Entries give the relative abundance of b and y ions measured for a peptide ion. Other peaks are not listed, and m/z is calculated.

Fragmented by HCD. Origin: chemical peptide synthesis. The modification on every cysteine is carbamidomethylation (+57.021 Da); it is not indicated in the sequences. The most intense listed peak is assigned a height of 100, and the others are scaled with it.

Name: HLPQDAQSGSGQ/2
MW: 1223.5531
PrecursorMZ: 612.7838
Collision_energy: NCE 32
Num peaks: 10
147.08 100 y1
204.10 62 y2
251.15 69 b2
291.13 29 y3
435.18 43 y5
591.29 28 b5
790.38 69 b7
877.42 28 b8
1021.47 43 b10
1078.49 27 b11

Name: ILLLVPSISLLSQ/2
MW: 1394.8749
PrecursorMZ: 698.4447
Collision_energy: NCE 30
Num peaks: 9
147.08 100 y1
227.18 68 b2
234.11 87 y2
340.26 80 b3
453.34 27 b4
552.41 15 b5
844.48 55 y8
936.61 14 b9
943.55 13 y9

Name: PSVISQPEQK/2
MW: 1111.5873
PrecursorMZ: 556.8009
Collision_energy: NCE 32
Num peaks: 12
147.11 29 y1
185.09 65 b2
275.17 13 y2
284.16 73 b3
315.17 12 y5++
397.24 22 b4
501.27 67 y4
629.33 19 y5
716.36 100 y6
829.44 87 y7
928.51 52 y8
1015.54 61 y9

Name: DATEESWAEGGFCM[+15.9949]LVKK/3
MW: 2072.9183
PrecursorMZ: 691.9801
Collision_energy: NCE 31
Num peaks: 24
147.11 44 y1
187.07 99 b2
275.21 63 y2
288.12 43 b3
374.28 18 y3
417.16 7 b4
471.25 5 y7++
487.36 7 y4
499.76 17 y8++
528.27 40 y9++
592.79 28 y10++
628.31 71 y11++
634.40 6 y5
721.35 51 y12++
764.87 93 y13++
794.43 28 y6
829.39 100 y14++
893.91 55 y15++
941.49 8 y7
944.43 51 y16++
998.52 29 y8
1055.54 98 y9
1184.58 58 y10
1255.62 59 y11

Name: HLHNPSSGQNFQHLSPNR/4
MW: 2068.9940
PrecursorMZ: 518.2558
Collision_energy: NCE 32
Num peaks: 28
175.12 16 y1
194.61 6 b3++
251.15 38 b2
251.63 73 b4++
300.16 13 b5++
343.67 29 b6++
362.20 22 y6++
386.21 48 y3
388.21 34 b3
407.19 3 b11+++
415.70 4 b8++
473.25 100 y4
479.73 11 b9++
499.76 10 y8++
502.25 72 b4
523.59 40 y14+++
536.75 15 b10++
556.78 22 y9++
586.33 70 y5
610.28 10 b11++
649.32 41 y11++
692.84 76 y12++
723.39 69 y6
736.36 39 y13++
784.88 26 y14++
851.45 31 y7
998.52 12 y8
1112.56 11 y9

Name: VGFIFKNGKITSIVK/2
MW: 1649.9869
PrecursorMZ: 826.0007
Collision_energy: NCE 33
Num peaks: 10
147.11 59 y1
157.10 8 b2
246.18 41 y2
304.17 100 b3
417.25 14 b4
564.32 8 b5
845.55 10 y8
959.59 22 y9
1087.68 19 y10
1234.75 13 y11

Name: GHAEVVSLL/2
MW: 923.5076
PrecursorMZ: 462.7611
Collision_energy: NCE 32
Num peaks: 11
132.10 75 y1
195.09 33 b2
245.19 26 y2
266.12 30 b3
332.22 1 y3
340.67 7 b7++
395.17 70 b4
494.24 100 b5
593.30 47 b6
680.34 58 b7
793.42 11 b8

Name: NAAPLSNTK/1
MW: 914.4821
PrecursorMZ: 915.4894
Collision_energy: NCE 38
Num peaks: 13
147.11 18 y1
186.09 70 b2
248.16 37 y2
257.12 53 b3
354.18 14 b4
362.20 37 y3
449.24 91 y4
467.26 5 b5
554.29 4 b6
562.32 17 y5
659.37 100 y6
730.41 16 y7
801.45 4 y8

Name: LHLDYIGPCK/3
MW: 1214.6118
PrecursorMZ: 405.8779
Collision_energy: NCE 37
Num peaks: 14
147.11 18 y1
202.60 11 y3++
231.11 5 y4++
240.13 1 b4++
251.15 100 b2
307.14 38 y2
364.23 24 b3
369.19 10 y6++
404.20 29 y3
461.22 71 y4
479.26 48 b4
574.30 2 y5
642.32 13 b5
909.48 1 b8

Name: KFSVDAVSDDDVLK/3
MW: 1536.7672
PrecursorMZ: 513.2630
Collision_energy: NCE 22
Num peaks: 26
147.11 5 y1
260.20 3 y2
276.17 1 b2
289.15 1 b5++
324.67 6 b6++
352.68 1 y6++
359.27 1 y3
363.20 1 b3
374.21 4 b7++
396.19 25 y7++
417.72 6 b8++
445.73 7 y8++
462.27 2 b4
474.29 2 y4
481.25 1 y9++
577.30 13 b5
589.32 12 y5
648.34 100 b6
704.35 21 y6
705.34 7 y13++
747.40 19 b7
791.38 98 y7
890.45 4 y8
961.48 1 y9
1179.52 1 b11
1278.58 1 b12

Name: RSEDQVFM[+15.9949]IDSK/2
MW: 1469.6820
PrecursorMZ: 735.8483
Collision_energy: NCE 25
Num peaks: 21
147.11 17 y1
234.14 100 y2
244.14 1 b2
349.17 26 y3
373.18 5 b3
431.71 6 b7++
462.26 11 y4
488.21 41 b4
505.22 10 b8++
609.29 9 y5
616.27 7 b5
619.28 2 b10++
662.80 4 b11++
715.34 27 b6
756.36 11 y6
862.41 21 b7
983.49 24 y8
1009.44 18 b8
1122.52 16 b9
1237.55 64 b10
1324.58 12 b11

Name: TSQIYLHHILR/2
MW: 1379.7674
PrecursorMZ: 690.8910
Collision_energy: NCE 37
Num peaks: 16
175.12 63 y1
189.09 13 b2
288.20 13 y2
317.15 27 b3
338.21 17 y5++
401.29 14 y3
430.23 6 b4
476.28 16 y7++
538.35 58 y4
640.37 10 y10++
675.40 62 y5
788.49 44 y6
843.44 7 b7
951.55 100 y7
1064.64 37 y8
1192.69 8 y9

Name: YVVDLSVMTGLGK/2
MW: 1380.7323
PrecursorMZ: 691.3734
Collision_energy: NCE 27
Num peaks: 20
147.11 2 y1
204.13 8 y2
263.14 79 b2
317.22 2 y3
362.21 9 b3
374.24 8 y4
453.26 2 y9++
475.29 11 y5
477.23 13 b4
560.31 3 y11++
590.32 6 b5
606.33 19 y6
677.35 3 b6
705.40 17 y7
776.42 1 b7
792.43 56 y8
905.51 24 y9
1020.54 58 y10
1119.61 100 y11
1218.68 4 y12